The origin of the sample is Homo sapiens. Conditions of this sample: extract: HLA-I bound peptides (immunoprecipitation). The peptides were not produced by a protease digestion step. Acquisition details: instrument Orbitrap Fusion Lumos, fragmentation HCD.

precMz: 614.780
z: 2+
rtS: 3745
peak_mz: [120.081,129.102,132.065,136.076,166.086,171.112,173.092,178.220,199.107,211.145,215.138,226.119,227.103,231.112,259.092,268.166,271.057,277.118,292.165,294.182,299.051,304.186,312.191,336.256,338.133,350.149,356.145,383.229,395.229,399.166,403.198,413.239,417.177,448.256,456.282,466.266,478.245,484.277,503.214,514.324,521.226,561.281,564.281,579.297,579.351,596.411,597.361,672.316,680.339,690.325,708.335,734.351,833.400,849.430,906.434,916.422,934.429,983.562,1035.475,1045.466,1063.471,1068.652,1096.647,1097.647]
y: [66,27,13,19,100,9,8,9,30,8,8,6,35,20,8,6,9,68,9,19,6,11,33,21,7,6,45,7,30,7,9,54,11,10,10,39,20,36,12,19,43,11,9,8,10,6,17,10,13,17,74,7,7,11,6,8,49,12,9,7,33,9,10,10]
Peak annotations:
- y1 +F, 166.086
- y4 +PEE, 521.226
- b2 +KY, 292.165
- b3 +W, 478.245
- b4 +T, 579.297
- b5 +E, 708.335
- b6(2+) +P, 403.198
- b7 +E, 934.429
- b8 +E, 1063.471
- y2-H2O, 277.118
- y4-H2O, 503.214
- b4-H2O, 561.281
- b5-H2O, 690.325
- b7-H2O, 916.422
- b8-H2O, 1045.466
- a5, 680.339
- a7, 906.434
- a8, 1035.475
- internal EP-CO, 199.107
- internal EP, 227.103
- internal EE, 259.092
- internal EPE-H2O, 338.133
- internal YW, 350.149
- internal EPE, 356.145
- internal WTE-H2O, 399.166
- internal WTE, 417.177
- immonium F, 120.081
- immonium Y, 136.076
Candidate: KYWTEPEEF
Estimated confidence: secure, 99%
Close rivals: -
Mods: none
Theoretical neutral mass: 1227.5448 Da
Explained intensity: 58%
Order taken from the database: K1-Y2